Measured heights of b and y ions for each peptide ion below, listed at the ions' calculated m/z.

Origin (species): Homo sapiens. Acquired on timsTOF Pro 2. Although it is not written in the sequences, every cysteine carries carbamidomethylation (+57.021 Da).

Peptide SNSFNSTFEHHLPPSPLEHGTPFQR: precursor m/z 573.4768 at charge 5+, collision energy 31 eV
421.717 60 y_7 2+
450.246 33 y_3
547.299 60 y_4
591.307 51 y_10 2+
634.823 38 y_11 2+
683.349 100 y_12 2+
705.368 47 y_6
731.875 57 y_13 2+
788.418 48 y_14 2+
842.427 48 y_7
971.469 30 y_8
989.998 52 y_17 2+
1181.606 38 y_10

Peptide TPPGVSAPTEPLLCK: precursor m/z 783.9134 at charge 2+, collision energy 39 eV
307.143 40 y_2
420.228 61 y_3
452.250 26 b_5
610.320 57 b_7
630.364 100 y_5
759.407 18 y_6
937.463 61 b_10
957.507 93 y_8
1115.577 58 y_10
1147.599 23 b_12
1368.719 44 y_13

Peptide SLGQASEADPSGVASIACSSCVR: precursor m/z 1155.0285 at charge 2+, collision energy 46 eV
521.250 100 y_4
608.282 41 y_5
744.352 64 b_8
839.350 67 y_7
859.379 73 b_9
1039.466 51 y_9
1043.464 70 b_11
1110.503 55 y_10

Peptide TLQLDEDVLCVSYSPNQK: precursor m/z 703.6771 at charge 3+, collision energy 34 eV
486.267 48 y_4
541.750 100 y_9 2+
573.299 69 y_5
736.362 48 y_6
823.394 39 y_7
914.447 29 b_8
922.463 46 y_8
1082.494 68 y_9
1187.561 36 b_10

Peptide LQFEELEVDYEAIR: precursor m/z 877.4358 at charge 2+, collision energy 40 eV
242.150 64 b_2
359.240 100 y_3
389.218 40 b_3
518.261 54 b_4
647.304 46 b_5
651.346 34 y_5
760.388 56 b_6
766.373 74 y_6
865.441 68 y_7
889.430 67 b_7
994.484 83 y_8
1103.526 45 b_9
1107.568 51 y_9
1236.611 54 y_10
1365.653 13 y_11
1512.722 38 y_12

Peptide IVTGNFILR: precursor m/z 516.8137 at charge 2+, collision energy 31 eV
288.203 9 y_2
314.207 5 b_3
401.287 5 y_3
485.272 4 b_5
548.355 6 y_4
632.340 5 b_6
662.398 18 y_5
719.420 37 y_6
745.424 2 b_7
820.468 100 y_7
919.536 14 y_8

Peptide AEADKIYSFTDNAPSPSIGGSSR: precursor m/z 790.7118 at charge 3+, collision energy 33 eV
380.701 33 y_8 2+
387.151 28 b_4
424.217 34 y_9 2+
463.226 34 y_5
472.743 100 y_10 2+
508.262 39 y_11 2+
563.774 25 b_10 2+
565.283 44 y_12 2+
576.310 33 y_6
621.288 36 b_11 2+
622.797 48 y_13 2+
628.330 26 b_6
663.342 36 y_7
678.309 39 b_12 2+
713.828 100 b_13 2+
760.395 84 y_8
762.354 32 b_14 2+
790.371 37 y_16 2+
791.393 42 b_7
805.870 29 b_15 2+
847.427 48 y_9
871.903 40 y_17 2+
878.425 17 b_8
897.913 27 b_17 2+
928.445 17 y_18 2+
944.480 67 y_10
1015.517 11 y_11
1025.494 22 b_9
1126.542 22 b_10
1244.587 18 y_13
1426.649 18 b_13

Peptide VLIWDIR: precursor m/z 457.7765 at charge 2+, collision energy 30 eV
288.203 38 y_2
403.230 5 y_3
589.309 72 y_4
702.393 100 y_5
815.477 41 y_6

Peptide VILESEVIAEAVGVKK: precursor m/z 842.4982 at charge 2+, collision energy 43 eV
213.160 88 b_2
275.208 44 y_2
326.244 70 b_3
431.298 56 y_4
530.366 28 y_5
542.318 42 b_5
601.403 58 y_6
671.361 100 b_6
730.446 82 y_7
770.429 44 b_7
801.483 91 y_8
883.513 83 b_8
914.567 46 y_9
954.551 74 b_9
1013.635 35 y_10
1142.678 39 y_11
1154.630 21 b_11
1229.710 30 y_12
1310.720 50 b_13
1358.753 44 y_13
1471.837 52 y_14

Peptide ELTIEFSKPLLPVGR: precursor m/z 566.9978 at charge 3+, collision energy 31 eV
232.140 39 y_2
243.134 47 b_2
344.182 44 b_3
376.245 35 y_7 2+
428.262 85 y_4
483.808 62 y_9 2+
541.346 50 y_5
557.343 53 y_10 2+
586.308 48 b_5
621.864 77 y_11 2+
654.430 20 y_6
678.406 45 y_12 2+
728.930 45 y_13 2+
733.377 28 b_6
751.482 100 y_7
879.577 28 y_8
966.609 21 y_9
1113.678 16 y_10
1242.720 48 y_11

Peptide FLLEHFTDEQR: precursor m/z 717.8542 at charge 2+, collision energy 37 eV
261.160 37 b_2
303.178 71 y_2
432.220 77 y_3
503.286 33 b_4
547.247 77 y_4
640.345 52 b_5
648.295 100 y_5
787.414 43 b_6
795.363 41 y_6
932.422 67 y_7
1061.465 47 y_8
1174.549 6 y_9

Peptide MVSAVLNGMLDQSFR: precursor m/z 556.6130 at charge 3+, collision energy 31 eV
389.185 21 b_4
409.219 38 y_3
488.254 49 b_5
537.278 29 y_4
590.793 55 y_10 2+
601.338 33 b_6
652.305 100 y_5
765.389 46 y_6
772.402 15 b_8
896.429 35 y_7
953.451 27 y_8
1180.578 19 y_10

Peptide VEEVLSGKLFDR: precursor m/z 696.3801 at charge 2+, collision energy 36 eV
229.118 43 b_2
457.229 13 b_4
678.393 87 y_5
714.367 74 b_7
735.415 64 y_6
822.447 100 y_7
935.531 80 y_8
1034.599 35 y_9
1163.642 65 y_10
1217.641 29 b_11
1292.684 70 y_11

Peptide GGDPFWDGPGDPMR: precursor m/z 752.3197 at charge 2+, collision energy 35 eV
306.159 25 y_2
327.130 47 b_4
403.212 86 y_3
474.198 18 b_5
518.239 33 y_4
575.261 27 y_5
660.278 98 b_6
672.313 34 y_6
729.335 100 y_7
775.305 36 b_7
832.326 26 b_8
844.362 56 y_8
929.379 23 b_9
1030.441 45 y_9
1101.427 19 b_11
1177.510 18 y_10